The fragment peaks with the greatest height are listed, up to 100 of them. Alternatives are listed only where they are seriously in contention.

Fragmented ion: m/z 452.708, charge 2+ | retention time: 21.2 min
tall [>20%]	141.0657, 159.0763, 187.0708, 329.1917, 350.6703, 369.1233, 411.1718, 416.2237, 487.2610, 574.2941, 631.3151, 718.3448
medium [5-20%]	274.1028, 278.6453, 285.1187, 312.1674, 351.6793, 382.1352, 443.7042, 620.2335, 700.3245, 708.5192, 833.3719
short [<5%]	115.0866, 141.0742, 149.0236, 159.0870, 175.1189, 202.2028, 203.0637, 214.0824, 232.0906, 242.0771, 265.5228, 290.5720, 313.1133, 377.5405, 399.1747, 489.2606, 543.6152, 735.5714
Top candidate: ADSGSASGPR
Match probability: 0.99
Modifications: none
Calculated mass: 903.4046 Da
Share of listed intensity explained: 75%
Bonds covered: 8 of 9
Protein match: Interleukin-12 receptor subunit beta-1 (IL12RB1, P42701)
Taxon: Homo sapiens
Marked peaks:
718.3448,y_8
631.3151,y_7
487.2610,y_5
416.2237,y_4
187.0708,b_2
574.2941,y_6
159.0763,a_2
350.6703,y_8-H2O^2
329.1917,y_3
833.3719,y_9
274.1028,b_3
443.7042,precursor-H2O^2
312.1674,y_3-NH3
278.6453,y_6-H2O^2
313.1133,b_4-H2O
214.0824,internal SGS-H2O
175.1189,y_1
203.0637,internal DS
232.0906,internal SGS

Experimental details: The sample derives from Homo sapiens. Fragmentation was carried out by HCD.